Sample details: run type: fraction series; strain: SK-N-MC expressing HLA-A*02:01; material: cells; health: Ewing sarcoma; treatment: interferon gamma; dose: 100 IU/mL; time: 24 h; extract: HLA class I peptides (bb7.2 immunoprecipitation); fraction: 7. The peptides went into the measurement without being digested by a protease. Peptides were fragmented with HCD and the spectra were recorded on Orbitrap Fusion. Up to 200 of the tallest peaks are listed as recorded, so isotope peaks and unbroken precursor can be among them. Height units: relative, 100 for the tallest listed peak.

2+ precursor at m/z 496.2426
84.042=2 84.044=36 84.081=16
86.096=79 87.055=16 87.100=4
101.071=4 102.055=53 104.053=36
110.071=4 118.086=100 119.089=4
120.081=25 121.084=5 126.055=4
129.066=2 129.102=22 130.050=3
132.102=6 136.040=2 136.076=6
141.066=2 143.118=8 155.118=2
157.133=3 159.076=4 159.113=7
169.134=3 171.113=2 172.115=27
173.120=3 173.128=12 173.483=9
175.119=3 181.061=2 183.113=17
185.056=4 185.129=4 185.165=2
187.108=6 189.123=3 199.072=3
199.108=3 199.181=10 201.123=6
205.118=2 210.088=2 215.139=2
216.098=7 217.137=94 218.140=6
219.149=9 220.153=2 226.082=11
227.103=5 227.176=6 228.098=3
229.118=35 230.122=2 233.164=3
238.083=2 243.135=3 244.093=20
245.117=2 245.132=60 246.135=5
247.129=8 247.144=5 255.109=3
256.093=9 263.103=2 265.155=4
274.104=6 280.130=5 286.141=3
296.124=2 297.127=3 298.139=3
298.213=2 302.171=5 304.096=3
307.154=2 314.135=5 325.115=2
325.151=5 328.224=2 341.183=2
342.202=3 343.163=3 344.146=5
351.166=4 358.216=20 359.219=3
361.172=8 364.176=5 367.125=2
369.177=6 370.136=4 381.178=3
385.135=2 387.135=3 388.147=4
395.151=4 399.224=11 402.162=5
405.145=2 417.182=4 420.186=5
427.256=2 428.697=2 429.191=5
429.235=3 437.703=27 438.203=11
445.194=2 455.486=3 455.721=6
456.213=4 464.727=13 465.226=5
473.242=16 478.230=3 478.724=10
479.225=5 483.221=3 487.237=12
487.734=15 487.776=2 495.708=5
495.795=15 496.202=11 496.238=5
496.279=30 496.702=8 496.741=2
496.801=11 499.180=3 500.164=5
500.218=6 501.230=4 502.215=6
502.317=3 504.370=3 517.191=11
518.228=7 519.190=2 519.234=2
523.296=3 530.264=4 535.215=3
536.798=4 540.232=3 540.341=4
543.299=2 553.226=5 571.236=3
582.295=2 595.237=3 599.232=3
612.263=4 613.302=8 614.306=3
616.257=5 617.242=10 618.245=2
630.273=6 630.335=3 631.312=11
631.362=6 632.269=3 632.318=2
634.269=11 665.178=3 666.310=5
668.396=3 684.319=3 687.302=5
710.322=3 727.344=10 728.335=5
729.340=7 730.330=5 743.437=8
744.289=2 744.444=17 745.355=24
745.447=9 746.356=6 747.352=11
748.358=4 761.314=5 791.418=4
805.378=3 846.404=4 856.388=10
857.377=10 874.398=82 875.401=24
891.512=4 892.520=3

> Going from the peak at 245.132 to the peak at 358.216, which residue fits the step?
The gap amounts to 113.084; the matching residue is leucine or isoleucine (L/I) at residue mass 113.084.

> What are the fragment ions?
118.09,y1
247.13,y2
361.17,y3
634.27,y6
747.35,y7
245.13,b2
358.22,b3
473.24,b4
530.26,b5
631.31,b6
745.36,b7
874.40,b8
229.12,y2-H2O
343.16,y3-H2O
344.15,y3-NH3
445.19,y4-NH3
501.23,y5-H2O
502.22,y5-NH3
616.26,y6-H2O
617.24,y6-NH3
729.34,y7-H2O
730.33,y7-NH3
613.30,b6-H2O
727.34,b7-H2O
728.34,b7-NH3
856.39,b8-H2O
857.38,b8-NH3
217.14,a2
846.40,a8
487.24,precursor-H2O 2+
496.24,precursor 2+
141.07,int GT-H2O
159.08,int GT
199.18,int LI-CO
216.10,int TN
226.08,int NE-H2O
227.18,int LI
244.09,int NE
256.09,int DGT-H2O
274.10,int DGT
286.14,int IDG
342.20,int LID
388.15,int DGTN
399.22,int LIDG
402.16,int GTNE
84.04,imm. E-H2O
86.10,imm. L/I
87.06,imm. N
102.06,imm. E
104.05,imm. M
87.10,imm. L/I M+1
119.09,y1 M+1
218.14,a2 M+1
230.12,y2-H2O M+1
246.14,b2 M+1
359.22,b3 M+1
496.74,precursor 2+ M+1
614.31,b6-H2O M+1
618.25,y6-NH3 M+1
632.32,b6 M+1
746.36,b7 M+1
748.36,y7 M+1
875.40,b8 M+1

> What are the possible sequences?
1. MLIDGTNEV 99%

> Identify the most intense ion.
mz=118.086; ion=y1; description=the last residue (V), charge 1+